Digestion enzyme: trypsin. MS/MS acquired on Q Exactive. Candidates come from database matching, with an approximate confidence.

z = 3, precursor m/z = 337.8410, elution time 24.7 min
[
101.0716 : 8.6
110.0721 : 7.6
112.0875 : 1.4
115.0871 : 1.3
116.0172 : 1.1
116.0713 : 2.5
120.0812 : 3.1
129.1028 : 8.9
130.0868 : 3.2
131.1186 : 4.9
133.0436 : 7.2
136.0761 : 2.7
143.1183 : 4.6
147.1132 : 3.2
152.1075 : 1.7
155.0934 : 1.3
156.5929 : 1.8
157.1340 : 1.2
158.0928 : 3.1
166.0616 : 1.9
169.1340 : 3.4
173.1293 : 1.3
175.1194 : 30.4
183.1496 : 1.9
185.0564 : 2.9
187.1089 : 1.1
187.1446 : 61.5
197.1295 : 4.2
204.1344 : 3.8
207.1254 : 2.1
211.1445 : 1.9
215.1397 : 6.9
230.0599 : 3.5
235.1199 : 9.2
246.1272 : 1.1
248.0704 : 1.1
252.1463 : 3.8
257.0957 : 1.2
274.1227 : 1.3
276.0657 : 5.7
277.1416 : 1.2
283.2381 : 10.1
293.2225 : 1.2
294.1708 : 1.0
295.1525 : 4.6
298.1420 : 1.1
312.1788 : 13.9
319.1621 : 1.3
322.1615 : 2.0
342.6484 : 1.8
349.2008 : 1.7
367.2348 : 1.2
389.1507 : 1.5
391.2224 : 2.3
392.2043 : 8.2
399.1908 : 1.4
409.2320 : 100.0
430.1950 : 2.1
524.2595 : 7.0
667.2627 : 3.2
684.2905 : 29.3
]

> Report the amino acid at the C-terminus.
Arginine [R].

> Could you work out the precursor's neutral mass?
1010.501 Da, found by subtracting 1.00728 from the m/z and multiplying the difference by 3.

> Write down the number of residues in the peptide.
Residue count: 8.

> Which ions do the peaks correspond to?
y_3 (409.2320) | a_2 (187.1446) | y_1 (175.1194) | y_5 (684.2905) | y_2 (312.1788) | internal PH (235.1199) | y_3-NH3 (392.2043) | immonium H (110.0721) | immonium C(cam) (133.0436) | y_4 (524.2595) | b_2 (215.1397) | internal C[Carbamidomethyl]D (276.0657) | y_2-NH3 (295.1525) | b_2-H2O (197.1295) | y_5-NH3 (667.2627) | y_1-NH3 (158.0928) | y_3-H2O (391.2224) | internal PH-CO (207.1254) | y_2++ (156.5929) | y_5++ (342.6484) | internal LC[Carbamidomethyl]D (389.1507) | y_6++ (399.1908) | immonium R-NH3 (112.0875) | internal LC[Carbamidomethyl] (274.1227) | internal LC[Carbamidomethyl]-CO (246.1272) | internal C[Carbamidomethyl]D-CO (248.0704) | y_2-H2O (294.1708)

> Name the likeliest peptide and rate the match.
  ITLC[Carbamidomethyl]DPHR [confident]

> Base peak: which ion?
The ion at m/z 409.2320 is y_3, corresponding to the last 3 residues (PHR), charge 1+.

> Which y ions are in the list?
y1, y2, y3, y4, y5 and y6.